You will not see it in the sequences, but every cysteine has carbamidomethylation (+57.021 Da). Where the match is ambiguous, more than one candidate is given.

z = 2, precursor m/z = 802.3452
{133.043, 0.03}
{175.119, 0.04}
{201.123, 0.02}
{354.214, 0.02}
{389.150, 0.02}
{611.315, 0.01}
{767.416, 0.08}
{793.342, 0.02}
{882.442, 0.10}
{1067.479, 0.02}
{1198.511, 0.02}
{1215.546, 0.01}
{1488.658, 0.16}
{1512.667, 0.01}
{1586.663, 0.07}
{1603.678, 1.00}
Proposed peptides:
* DLCMSDDRVSSYR, 99%
Modified residues: only the fixed ones
Elemental formula: C63H102N20O25S2
Calculated monoisotopic mass: 1602.6766 Da
Mass error: -0.5 ppm
Matched intensity: 93%
Bonds covered: 6 of 12
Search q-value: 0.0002
Order taken from the database: L2-C3, M4-D6, V9-Y12
Fragment assignments: 175.119: y1 | 611.315: y5 | 767.416: y6 | 882.442: y7 | 1215.546: y10 | 1488.658: y12 | 389.150: b3 | 1067.479: y9-NH3 | 1198.511: y10-NH3 | 201.123: a2 | 793.342: p-H2O++ | 1603.678: p | 133.043: immonium C(cam)

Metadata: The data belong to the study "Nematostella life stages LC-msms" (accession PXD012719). The sample derives from Nematostella vectensis. Cleaved with trypsin. Source instrument: Q Exactive. Processing: isotope clusters collapsed and converted to charge 1; other peaks left as measured.